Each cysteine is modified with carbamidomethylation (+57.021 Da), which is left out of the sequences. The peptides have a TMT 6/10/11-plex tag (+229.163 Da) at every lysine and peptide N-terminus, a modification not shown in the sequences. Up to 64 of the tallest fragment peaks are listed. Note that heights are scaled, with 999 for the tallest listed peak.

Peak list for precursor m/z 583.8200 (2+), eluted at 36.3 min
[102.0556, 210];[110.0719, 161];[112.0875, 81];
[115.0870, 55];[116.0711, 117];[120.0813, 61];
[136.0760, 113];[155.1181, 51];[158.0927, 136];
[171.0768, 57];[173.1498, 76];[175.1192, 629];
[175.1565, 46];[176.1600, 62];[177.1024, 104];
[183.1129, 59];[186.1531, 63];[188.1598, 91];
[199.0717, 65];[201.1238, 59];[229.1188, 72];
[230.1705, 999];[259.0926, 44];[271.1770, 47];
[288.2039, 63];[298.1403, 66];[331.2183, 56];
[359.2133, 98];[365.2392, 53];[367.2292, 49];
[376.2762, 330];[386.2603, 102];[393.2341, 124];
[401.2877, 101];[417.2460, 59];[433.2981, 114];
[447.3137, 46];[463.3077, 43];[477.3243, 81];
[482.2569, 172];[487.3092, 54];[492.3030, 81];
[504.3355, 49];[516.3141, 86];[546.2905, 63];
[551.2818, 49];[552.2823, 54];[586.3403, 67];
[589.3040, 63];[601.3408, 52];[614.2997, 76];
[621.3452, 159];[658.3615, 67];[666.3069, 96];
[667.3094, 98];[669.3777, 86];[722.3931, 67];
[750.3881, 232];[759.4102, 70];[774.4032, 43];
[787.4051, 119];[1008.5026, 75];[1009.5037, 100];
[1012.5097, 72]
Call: YVEEIER, probability 98%
Modified residues: only the fixed ones; Elemental formula: C49[13C]4H84N11[15N]O17; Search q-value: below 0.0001; Species: Mus musculus
Peaks accounted for:
- 102.0556: E immonium
- 112.0875: R-NH3 immonium
- 136.0760: Y immonium
- 158.0927: y1-NH3
- 175.1192: y1
- 230.1705: whole tag
- 365.2392: a1
- 393.2341: b1
- 417.2460: y3
- 492.3030: b2
- 546.2905: y4
- 621.3452: b3
- 722.3931: a4
- 750.3881: b4
- 774.4032: y6

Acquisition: This one is from Mus musculus. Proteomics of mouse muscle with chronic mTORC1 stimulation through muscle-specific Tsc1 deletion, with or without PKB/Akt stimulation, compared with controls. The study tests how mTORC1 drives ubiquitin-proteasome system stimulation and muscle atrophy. Sample details: material: skeletal muscle. The digest was prepared with trypsin. Acquisition was done on Q Exactive HF.